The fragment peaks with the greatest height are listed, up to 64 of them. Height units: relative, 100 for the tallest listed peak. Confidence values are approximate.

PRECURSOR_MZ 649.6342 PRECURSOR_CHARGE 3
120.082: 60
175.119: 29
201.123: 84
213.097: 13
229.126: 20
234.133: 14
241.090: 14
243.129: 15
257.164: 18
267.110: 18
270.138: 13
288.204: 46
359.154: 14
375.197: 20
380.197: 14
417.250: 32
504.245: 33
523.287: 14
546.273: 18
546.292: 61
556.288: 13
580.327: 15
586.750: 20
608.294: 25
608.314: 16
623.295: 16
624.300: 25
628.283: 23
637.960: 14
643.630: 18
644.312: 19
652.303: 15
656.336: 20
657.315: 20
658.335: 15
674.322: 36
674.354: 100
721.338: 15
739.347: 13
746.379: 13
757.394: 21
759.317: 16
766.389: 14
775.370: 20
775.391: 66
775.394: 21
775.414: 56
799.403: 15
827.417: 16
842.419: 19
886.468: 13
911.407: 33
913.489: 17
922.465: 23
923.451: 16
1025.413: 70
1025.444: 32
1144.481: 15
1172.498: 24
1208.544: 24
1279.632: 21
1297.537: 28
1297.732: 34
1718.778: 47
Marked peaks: [(175.119, "y1+ +R"), (288.204, "y2+ +I"), (417.250, "y3+ +E"), (546.292, "y4+ +E"), (674.354, "y5+ +Q"), (775.394, "y6+ +T"), (922.465, "y7+ +F"), (1208.544, "y10+ +GDN"), (1718.778, "y14+"), (608.294, "b5+"), (739.347, "b6+ +M"), (911.407, "b8+ +GD"), (1025.444, "b9+ +N"), (1172.498, "b10+ +F"), (586.750, "b10++"), (656.336, "y5-H2O+"), (657.315, "y5-NH3+"), (757.394, "y6-H2O+"), (721.338, "b6-H2O+"), (628.283, "b11-H2O++"), (201.123, "a2+"), (643.630, "p-H2O+++"), (267.110, "int(EH)"), (359.154, "int(TQE)"), (380.197, "int(LEH)"), (120.082, "immonium F")]
Shortlist:
1. DLLEHMGDNFTQEEIR [near certain]
PTMs: none; Formula: C82H127N23O30S; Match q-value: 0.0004; Residues the ladder does not order: D1-L2, L3-H5, G7-D8

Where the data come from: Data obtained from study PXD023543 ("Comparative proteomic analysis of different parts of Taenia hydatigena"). The sample was sourced from Taenia hydatigena. enzyme=trypsin. The mass spectrometer was TripleTOF 5600.